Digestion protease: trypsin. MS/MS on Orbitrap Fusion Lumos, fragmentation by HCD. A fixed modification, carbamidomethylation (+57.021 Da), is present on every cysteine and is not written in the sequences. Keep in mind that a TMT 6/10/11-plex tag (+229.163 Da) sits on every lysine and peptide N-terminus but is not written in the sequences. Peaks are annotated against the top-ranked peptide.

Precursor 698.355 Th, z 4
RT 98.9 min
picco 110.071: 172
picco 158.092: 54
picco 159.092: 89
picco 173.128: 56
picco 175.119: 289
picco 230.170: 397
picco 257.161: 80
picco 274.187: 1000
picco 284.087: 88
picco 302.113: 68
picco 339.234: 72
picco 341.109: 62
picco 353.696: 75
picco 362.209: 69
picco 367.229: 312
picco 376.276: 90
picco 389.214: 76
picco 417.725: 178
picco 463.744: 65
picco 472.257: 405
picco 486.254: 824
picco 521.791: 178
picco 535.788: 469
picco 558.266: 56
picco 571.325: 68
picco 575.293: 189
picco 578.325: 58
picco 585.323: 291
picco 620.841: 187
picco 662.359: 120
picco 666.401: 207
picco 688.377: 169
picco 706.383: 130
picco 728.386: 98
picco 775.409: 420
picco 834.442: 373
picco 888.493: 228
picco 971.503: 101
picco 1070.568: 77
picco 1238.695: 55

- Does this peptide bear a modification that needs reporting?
  The answer is yes: oxidation on M16.

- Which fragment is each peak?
  110.071 -> immonium H | 158.092 -> y1-NH3 | 159.092 -> immonium W | 175.119 -> y1 | 230.170 -> intact tag | 257.161 -> y2-NH3 | 274.187 -> y2 | 302.113 -> int WD | 339.234 -> a1 | 353.696 -> b4 2+ | 367.229 -> b1 | 389.214 -> y3 | 417.725 -> b5 2+ | 486.254 -> b6 2+ | 535.788 -> b7 2+ | 558.266 -> y4-NH3 | 575.293 -> y4 | 578.325 -> b3 | 585.323 -> b8 2+ | 620.841 -> b9 2+ | 662.359 -> b10-H2O 2+ | 688.377 -> y5 | 706.383 -> b4 | 728.386 -> b12 2+ | 775.409 -> y6 | 834.442 -> b5 | 888.493 -> y7 | 971.503 -> b6 | 1070.568 -> b7

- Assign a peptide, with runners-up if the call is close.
  HPNQQHVVATGGQDGM(+15.99)LSIWDVR [confident, 99%]